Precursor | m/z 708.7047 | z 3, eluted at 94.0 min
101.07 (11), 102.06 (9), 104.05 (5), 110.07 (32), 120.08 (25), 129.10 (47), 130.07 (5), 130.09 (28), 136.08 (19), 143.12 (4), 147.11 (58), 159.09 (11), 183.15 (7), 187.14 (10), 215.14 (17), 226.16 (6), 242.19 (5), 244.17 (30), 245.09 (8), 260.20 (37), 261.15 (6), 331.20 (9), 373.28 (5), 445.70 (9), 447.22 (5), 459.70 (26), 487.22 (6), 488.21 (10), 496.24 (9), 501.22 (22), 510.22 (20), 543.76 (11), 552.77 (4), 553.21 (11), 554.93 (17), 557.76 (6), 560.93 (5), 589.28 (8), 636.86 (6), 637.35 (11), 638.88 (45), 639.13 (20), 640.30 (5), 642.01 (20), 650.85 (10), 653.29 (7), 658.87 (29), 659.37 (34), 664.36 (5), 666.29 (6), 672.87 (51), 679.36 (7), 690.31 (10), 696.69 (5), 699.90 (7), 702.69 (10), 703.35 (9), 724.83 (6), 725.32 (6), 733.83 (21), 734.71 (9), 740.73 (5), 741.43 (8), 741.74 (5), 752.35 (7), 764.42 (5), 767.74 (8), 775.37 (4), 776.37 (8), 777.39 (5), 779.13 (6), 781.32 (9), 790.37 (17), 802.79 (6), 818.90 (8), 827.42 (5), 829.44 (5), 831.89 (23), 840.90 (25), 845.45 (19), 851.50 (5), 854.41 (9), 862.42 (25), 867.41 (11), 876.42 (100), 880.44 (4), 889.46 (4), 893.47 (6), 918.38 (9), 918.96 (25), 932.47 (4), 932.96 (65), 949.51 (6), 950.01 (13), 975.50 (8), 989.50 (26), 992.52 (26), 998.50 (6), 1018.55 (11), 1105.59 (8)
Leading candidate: AEARRMFEGEMASLTAILK (99%)
Mods: none | Chemical formula: C91H154N26O28S2 | Calculated monoisotopic mass: 2123.0867 Da | Mass error: +2.6 ppm | Share of listed intensity explained: 39% | Bonds covered: 9 of 18 | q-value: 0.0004 | Protein: Ketosamine-3-kinase (Fn3krp, Q8K274) | Position in protein: 46-64 | Organism: Mus musculus | Order not fixed by the main ion series: A1-E2, A3-E10, M11-A12
Labelled peaks:
102.06 E immonium
104.05 M immonium
120.08 F immonium
129.10 y(1)-H2O
130.09 y(1)-NH3
147.11 y(1)
187.14 y(3) 2+
242.19 y(2)-H2O
260.20 y(2)
373.28 y(3)
589.28 b(10) 2+
642.01 y(17) 3+
690.31 b(12) 2+
724.83 b(13)-H2O 2+
725.32 b(13)-NH3 2+
733.83 b(13) 2+
790.37 b(14) 2+
831.89 b(15)-H2O 2+
840.90 b(15) 2+
867.41 b(16)-H2O 2+
876.42 b(16) 2+
932.96 b(17) 2+
989.50 b(18) 2+

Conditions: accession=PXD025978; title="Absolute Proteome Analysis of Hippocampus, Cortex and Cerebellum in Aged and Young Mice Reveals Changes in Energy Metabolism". The sample was prepared from Mus musculus. Brain regions lysed in SDS; MED FASP digestion with LysC then trypsin without cysteine alkylation; LC-MS/MS on Q Exactive HF; MaxQuant analysis with total protein approach quantification. Sample conditions: strain: C57BL/10J; extract: SDS lysate, MED FASP LysC and trypsin digest. Proteins were subjected to digestion with trypsin. Instrument = Q Exactive HF; fragmentation = HCD.